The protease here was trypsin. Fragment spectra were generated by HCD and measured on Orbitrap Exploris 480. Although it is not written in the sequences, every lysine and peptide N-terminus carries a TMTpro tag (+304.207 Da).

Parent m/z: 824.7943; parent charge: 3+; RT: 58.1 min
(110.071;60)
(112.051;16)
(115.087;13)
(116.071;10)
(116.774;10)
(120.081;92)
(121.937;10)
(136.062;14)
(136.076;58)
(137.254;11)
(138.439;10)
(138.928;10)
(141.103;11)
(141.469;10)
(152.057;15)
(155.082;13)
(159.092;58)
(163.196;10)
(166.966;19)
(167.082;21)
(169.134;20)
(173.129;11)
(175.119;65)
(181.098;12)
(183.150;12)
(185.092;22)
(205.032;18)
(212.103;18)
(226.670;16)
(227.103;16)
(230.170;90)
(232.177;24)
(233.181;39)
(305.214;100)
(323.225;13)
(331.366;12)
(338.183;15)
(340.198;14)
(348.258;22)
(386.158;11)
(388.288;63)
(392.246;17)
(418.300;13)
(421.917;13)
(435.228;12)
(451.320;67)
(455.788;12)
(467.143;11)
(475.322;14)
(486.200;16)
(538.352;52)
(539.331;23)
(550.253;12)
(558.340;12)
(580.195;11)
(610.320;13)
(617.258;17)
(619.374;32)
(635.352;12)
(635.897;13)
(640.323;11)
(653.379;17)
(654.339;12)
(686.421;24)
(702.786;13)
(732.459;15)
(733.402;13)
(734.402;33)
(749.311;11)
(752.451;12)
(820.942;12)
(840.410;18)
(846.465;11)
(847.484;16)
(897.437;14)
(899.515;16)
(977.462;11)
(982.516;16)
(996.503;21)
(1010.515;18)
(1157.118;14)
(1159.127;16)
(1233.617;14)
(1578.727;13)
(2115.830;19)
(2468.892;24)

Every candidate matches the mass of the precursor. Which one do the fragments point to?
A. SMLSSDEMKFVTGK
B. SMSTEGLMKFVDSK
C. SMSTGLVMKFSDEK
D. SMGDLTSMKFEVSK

The answer is B.

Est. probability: 99%
Peak identities: y1+ +K (451.320), y2+ +S (538.352), y3+ +D (653.379), y4+ +V (752.451), y5+ +F (899.515), b1+ +S (392.246), b3+ +MS (610.320), b5+ +TE (840.410), b6+ +G (897.437), b7+ +L (1010.515), a7+ (982.516), immonium F (120.081), cleaved tag (305.214)